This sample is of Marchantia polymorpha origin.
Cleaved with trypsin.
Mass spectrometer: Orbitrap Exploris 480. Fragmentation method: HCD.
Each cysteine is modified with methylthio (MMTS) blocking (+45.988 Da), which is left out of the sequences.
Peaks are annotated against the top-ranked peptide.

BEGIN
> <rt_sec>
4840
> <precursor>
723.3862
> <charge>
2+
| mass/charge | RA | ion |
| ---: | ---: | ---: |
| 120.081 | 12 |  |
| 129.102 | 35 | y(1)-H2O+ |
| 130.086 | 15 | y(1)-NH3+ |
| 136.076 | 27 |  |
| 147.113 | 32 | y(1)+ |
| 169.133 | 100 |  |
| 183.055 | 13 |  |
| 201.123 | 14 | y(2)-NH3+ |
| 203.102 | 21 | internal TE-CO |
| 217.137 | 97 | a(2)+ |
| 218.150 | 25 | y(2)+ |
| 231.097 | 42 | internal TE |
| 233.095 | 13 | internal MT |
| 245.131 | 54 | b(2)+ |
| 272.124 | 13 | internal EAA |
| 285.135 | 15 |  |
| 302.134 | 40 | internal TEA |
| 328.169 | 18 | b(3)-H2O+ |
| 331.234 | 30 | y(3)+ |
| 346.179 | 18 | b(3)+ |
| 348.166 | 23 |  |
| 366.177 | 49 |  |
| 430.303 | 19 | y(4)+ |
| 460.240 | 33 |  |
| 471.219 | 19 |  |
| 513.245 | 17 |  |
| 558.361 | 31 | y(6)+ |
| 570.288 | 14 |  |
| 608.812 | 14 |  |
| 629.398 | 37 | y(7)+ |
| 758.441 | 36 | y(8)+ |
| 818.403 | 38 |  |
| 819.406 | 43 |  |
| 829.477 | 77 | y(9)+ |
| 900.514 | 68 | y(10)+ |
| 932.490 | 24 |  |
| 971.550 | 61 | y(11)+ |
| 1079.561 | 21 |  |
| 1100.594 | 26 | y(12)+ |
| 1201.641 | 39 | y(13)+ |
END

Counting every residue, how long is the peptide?
Number of residues: 15.

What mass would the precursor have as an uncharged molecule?
The neutral mass is 1444.758 Da, from (m/z − 1.00728) × 2.

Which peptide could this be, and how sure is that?
LMTEAAAEAGAVLAK [99%]

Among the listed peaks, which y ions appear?
y1, y2, y3, y4, y6, y7, y8, y9, y10, y11, y12 and y13.

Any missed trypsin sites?
None were missed.

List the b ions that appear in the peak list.
b2 and b3.